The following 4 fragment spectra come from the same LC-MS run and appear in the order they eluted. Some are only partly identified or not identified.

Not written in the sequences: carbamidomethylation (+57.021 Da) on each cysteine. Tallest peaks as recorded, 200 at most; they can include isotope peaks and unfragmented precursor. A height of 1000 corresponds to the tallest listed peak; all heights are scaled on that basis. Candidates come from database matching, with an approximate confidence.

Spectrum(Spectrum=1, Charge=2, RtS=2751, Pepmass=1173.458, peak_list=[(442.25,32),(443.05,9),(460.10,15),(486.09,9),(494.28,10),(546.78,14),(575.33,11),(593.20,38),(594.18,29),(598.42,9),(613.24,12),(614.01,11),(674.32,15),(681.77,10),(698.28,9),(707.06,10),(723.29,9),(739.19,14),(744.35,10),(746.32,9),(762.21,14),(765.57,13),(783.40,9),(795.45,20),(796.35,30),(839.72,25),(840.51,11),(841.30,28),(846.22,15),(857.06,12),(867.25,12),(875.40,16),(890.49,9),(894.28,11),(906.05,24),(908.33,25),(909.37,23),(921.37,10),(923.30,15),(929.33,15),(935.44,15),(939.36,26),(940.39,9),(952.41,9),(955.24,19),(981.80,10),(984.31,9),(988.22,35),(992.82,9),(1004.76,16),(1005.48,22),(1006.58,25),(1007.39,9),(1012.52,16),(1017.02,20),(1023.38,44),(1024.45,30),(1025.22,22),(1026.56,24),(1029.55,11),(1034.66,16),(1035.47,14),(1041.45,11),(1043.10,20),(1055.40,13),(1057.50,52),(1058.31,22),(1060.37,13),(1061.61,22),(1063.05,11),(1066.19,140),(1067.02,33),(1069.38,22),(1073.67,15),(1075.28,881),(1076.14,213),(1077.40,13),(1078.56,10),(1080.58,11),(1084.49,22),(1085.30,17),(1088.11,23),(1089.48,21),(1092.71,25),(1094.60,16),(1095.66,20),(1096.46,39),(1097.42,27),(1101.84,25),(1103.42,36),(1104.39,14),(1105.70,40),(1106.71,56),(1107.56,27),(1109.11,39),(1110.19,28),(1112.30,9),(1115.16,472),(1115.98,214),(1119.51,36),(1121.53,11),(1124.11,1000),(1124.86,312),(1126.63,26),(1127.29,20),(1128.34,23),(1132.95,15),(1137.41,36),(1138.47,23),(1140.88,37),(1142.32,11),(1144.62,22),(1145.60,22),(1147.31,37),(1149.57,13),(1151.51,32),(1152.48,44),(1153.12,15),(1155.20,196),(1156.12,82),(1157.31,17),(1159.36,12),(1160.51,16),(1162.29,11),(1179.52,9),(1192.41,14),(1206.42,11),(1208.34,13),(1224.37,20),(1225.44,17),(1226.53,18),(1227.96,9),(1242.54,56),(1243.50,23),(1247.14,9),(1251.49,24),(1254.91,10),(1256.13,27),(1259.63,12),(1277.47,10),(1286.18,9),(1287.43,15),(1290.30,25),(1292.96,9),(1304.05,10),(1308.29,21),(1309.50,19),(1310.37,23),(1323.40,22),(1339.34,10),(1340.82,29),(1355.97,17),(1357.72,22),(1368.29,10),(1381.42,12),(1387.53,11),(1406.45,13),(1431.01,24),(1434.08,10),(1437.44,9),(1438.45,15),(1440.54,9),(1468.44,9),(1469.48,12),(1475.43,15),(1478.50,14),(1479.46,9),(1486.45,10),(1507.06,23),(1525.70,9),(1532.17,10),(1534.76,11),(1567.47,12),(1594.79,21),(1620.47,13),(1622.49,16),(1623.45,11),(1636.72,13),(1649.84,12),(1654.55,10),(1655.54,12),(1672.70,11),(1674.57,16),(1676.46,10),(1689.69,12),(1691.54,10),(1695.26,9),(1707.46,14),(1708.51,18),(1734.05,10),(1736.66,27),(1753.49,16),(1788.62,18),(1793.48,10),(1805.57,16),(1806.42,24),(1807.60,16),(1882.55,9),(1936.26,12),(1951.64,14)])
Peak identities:
442.25	y4
939.36	y8
1155.20	y10 +SE
1242.54	y11 +S
593.20	b5
988.22	b8 +S(+79.97)VE
1103.42	b9 +D
1736.66	b15
1057.50	y10-H3PO4
1137.41	y10-H2O
1144.62	y11-H3PO4
1224.37	y11-H2O
1005.48	b9-H3PO4
1308.29	b12-H3PO4
1075.28	a9
1124.11	prec-H3PO4 2+
443.05	y4 M+1
940.39	y8 M+1
1058.31	y10-H3PO4 M+1
1104.39	b9 M+1
1156.12	y10 M+1
1225.44	y11-H2O M+1
1243.50	y11 M+1
What it could be: {"RASYDS(+79.97)VEDSSESENS(+79.97)PVAR picked at isotope +1": "75%", "RAS(+79.97)YDSVEDSSESENS(+79.97)PVAR picked at isotope +1": "10%", "something else": "15%"}
The fragments leave the site open.
From protein: Protein piccolo (Pclo, Q9QYX7)

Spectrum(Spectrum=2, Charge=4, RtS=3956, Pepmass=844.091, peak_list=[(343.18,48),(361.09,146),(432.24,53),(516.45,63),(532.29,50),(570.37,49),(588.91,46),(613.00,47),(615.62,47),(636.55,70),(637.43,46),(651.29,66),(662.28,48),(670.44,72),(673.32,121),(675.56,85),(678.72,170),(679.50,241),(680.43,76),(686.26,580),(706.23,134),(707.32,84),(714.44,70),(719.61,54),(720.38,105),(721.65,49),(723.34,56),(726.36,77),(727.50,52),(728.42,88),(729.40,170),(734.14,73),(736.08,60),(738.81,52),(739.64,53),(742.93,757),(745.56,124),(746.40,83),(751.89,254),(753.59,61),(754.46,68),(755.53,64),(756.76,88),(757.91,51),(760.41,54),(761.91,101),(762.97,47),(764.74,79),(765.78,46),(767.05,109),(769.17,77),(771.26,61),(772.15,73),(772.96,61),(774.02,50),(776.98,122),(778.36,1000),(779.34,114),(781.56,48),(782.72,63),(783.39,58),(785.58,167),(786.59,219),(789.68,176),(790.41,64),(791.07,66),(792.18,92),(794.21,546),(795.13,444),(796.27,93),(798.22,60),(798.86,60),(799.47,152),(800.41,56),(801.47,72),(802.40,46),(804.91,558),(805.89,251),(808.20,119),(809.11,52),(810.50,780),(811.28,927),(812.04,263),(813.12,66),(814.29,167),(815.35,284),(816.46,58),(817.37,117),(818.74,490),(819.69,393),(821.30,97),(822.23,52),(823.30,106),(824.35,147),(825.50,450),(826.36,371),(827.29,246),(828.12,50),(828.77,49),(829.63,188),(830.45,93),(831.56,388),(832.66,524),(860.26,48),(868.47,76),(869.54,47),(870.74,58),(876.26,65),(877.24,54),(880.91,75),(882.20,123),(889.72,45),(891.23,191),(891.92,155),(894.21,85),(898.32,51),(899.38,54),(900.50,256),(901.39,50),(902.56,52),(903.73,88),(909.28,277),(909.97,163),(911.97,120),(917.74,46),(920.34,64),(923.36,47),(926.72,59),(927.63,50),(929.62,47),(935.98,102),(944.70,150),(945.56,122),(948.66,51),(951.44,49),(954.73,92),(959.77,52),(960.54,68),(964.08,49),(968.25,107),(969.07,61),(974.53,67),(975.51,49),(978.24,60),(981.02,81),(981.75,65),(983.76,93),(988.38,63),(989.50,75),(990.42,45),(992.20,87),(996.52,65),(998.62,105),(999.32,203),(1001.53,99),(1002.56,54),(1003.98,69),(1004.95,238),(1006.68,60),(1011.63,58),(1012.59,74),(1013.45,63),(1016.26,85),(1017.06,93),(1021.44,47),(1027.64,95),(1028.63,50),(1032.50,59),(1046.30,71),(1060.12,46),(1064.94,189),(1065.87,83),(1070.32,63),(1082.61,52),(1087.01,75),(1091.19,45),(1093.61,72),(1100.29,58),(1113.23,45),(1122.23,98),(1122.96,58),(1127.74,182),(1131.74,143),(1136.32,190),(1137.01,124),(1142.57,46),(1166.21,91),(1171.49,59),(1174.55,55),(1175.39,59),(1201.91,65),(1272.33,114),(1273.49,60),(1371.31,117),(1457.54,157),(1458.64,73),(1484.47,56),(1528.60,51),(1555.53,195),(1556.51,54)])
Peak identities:
361.09	y4
432.24	y5 +A
1371.31	b12
686.26	b12 2+
1484.47	b13 +L
742.93	b13 2+
1555.53	b14 +A
1027.64	b20 2+
988.38	b9-H3PO4
1272.33	b11 or b27-H3PO4 2+
1457.54	b14-H3PO4 or b31-H3PO4 2+
1556.51	b14 M+1
What it could be: {"ATEEEDS(+79.97)DEDAVLAPSGVTGAGTGDEGDGQAPGST picked at isotope +1": "45%", "AT(+79.97)EEEDSDEDAVLAPSGVTGAGTGDEGDGQAPGST picked at isotope +1": "15%", "something else": "40%"}
The fragments leave the site open.

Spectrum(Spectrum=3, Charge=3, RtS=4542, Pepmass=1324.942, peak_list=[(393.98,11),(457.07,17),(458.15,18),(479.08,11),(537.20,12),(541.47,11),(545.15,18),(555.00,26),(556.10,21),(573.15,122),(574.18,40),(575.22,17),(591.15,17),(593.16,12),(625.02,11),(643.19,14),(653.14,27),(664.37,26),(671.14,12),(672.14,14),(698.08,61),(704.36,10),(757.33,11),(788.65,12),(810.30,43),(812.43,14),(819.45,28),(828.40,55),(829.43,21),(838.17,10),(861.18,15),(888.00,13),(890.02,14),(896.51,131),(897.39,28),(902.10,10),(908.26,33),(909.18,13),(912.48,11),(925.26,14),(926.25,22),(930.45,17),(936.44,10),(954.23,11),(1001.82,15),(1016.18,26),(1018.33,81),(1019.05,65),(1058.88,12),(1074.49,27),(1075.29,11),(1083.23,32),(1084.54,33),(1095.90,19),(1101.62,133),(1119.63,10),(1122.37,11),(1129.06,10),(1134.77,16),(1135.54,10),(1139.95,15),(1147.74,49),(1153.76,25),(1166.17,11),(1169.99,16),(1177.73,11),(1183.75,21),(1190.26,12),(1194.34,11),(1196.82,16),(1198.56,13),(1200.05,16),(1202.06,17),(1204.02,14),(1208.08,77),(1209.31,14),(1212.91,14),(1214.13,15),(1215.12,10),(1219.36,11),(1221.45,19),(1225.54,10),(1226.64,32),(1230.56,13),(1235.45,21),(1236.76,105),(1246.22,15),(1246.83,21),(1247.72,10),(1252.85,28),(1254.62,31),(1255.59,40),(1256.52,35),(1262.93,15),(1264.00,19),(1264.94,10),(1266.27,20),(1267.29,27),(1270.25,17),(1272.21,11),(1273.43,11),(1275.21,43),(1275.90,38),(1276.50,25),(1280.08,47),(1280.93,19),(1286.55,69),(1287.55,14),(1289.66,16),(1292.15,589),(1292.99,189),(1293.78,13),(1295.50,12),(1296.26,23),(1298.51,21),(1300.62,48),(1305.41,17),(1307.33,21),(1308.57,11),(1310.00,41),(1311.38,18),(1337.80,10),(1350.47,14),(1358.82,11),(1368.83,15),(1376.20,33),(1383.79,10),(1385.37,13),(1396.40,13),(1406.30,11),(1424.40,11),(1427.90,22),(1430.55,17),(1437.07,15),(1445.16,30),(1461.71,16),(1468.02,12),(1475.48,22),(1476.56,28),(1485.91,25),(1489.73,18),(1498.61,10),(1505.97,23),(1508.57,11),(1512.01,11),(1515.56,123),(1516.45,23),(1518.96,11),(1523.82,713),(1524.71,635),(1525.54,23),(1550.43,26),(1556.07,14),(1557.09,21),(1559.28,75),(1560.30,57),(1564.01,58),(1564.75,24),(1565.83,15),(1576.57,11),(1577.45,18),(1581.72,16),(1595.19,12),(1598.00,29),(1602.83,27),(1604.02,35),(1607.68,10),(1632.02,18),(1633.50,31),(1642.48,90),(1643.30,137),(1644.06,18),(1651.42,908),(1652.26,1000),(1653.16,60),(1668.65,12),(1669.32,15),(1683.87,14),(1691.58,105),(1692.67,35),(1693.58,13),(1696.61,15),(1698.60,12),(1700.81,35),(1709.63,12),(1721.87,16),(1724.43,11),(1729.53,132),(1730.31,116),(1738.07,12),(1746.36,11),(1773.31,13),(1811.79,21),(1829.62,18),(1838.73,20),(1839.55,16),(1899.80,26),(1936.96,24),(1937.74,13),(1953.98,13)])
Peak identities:
1084.54	y10
819.45	y16 2+
896.51	y18 2+ +PG
1018.33	y20 2+ +PF
1083.23	y21 2+ +E
1226.64	y24 2+ +SAE
1376.20	y27 2+ +LEG
1475.48	y29 2+ +PT
1559.28	y31 2+ +AP
1602.83	y32 2+ +S
1651.42	y33 2+ +P
1101.62	y33 3+
1700.81	y34 2+ +V
1729.53	y35 2+ +G
926.25	b9
1936.96	b19
1515.56	y30-NH3 2+
1642.48	y33-H2O 2+
573.15	b6-H3PO4
653.14	b6-H2O
828.40	b9-H3PO4
908.26	b9-H2O
1838.73	b19-H3PO4
1564.75	b33-H3PO4 2+
1236.76	y37 3+ or b13-H3PO4
1523.82	y14 or y30 2+
1292.15	prec-H3PO4 3+
574.18	b6-H3PO4 M+1
829.43	b9-H3PO4 M+1
909.18	b9-H2O M+1
1839.55	b19-H3PO4 M+1
What it could be: {"S(+79.97)PSYGVPSAPPTLEGSAEEPFPGGGEGPRPGPSSEQLNR picked at isotope +1": "90%", "SPS(+79.97)YGVPSAPPTLEGSAEEPFPGGGEGPRPGPSSEQLNR picked at isotope +1": "10%"}
The fragments leave the site open.
Molecular formula: C168H256N47O63P
Share of listed intensity explained: 41%
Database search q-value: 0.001
From protein: Mitochondrial outer membrane protein SLC25A46 (Slc25a46, Q9CQS4)

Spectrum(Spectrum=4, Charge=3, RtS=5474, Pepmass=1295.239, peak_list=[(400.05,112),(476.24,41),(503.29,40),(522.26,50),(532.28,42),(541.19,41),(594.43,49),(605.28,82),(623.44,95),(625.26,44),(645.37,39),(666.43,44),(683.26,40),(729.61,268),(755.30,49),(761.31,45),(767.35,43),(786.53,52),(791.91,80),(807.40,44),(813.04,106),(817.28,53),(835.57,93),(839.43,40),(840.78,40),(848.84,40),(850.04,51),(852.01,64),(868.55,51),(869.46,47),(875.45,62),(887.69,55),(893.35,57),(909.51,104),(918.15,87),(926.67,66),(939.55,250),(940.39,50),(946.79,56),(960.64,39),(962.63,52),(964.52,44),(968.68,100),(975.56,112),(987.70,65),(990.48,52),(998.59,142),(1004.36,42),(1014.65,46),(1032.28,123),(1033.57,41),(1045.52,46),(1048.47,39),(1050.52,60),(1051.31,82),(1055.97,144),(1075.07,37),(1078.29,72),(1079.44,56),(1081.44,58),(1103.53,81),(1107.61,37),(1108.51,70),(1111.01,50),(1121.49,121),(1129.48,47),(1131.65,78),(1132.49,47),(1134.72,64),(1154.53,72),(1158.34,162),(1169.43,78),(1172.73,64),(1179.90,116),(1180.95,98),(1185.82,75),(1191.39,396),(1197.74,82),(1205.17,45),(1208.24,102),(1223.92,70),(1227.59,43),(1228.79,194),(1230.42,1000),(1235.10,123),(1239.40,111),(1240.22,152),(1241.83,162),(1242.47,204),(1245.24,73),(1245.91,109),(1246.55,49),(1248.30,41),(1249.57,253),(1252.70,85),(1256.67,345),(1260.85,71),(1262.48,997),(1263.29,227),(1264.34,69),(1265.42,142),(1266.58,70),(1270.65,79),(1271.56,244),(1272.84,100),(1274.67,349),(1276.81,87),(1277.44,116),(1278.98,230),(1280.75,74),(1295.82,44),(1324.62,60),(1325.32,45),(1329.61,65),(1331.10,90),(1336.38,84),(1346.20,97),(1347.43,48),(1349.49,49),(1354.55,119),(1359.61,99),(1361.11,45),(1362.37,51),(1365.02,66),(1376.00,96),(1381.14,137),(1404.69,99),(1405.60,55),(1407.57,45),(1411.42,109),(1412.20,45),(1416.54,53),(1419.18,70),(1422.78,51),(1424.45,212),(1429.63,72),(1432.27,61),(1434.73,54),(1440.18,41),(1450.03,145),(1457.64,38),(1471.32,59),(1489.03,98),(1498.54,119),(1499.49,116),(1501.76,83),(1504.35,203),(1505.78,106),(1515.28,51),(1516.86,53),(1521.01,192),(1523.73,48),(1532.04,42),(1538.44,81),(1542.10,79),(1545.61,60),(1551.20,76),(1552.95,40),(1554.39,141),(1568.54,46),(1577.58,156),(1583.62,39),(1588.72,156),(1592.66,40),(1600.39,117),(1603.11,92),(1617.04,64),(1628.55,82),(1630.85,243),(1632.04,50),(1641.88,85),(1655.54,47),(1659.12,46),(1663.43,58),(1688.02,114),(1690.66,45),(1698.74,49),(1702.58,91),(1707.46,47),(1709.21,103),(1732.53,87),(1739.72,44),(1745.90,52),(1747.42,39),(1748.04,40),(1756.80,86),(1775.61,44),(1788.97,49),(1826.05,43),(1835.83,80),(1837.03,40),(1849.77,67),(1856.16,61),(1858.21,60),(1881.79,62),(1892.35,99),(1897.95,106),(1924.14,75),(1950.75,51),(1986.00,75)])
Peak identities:
594.43	y5
909.51	y8 +DLS
1457.64	y13
729.61	y13 2+
813.04	y14 2+ +S(+79.97)
975.56	y17 2+ +DPI
1191.39	y21 2+
1240.22	y22 2+ +P
1498.54	y27 2+
623.44	b6
1081.44	b10
1404.69	b13 +PPE
1501.76	b14 +P
1732.53	b32 2+
605.28	b6-H2O
1835.83	b18-H3PO4
1450.03	y26 2+ or y27-H3PO4 2+
1630.85	b15 or y29 2+
1262.48	prec-H3PO4 3+
1405.60	b13 M+1
1837.03	b18-H3PO4 M+1
What it could be: {"APMPLLPS(+79.97)PPPPEPESSEDPIS(+79.97)PPEPQDLSSSICK picked at isotope +1": "60%", "APMPLLPS(+79.97)PPPPEPESSEDPIS(+79.97)PPEPQ(+0.98)DLSSSICK": "15%", "something else": "25%"}
Either deamidation, or the instrument picked a heavier isotope.

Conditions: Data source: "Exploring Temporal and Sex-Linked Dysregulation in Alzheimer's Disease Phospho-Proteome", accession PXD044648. The sample is from Mus musculus. Global hippocampal phosphoproteome profiling of the 5XFAD familial Alzheimer's disease mouse model versus wild-type mice across three ages (three, six and nine months) with equal numbers of males and females. These runs belong to the nine-month time point. Sample conditions: material: hippocampus; time: 9 months of age; extract: TiO2-enriched phosphopeptides. Protease for the digest: trypsin. Setup: LTQ Orbitrap Elite, CID. Fragments were measured at unit resolution, so match them within 0.5 m/z.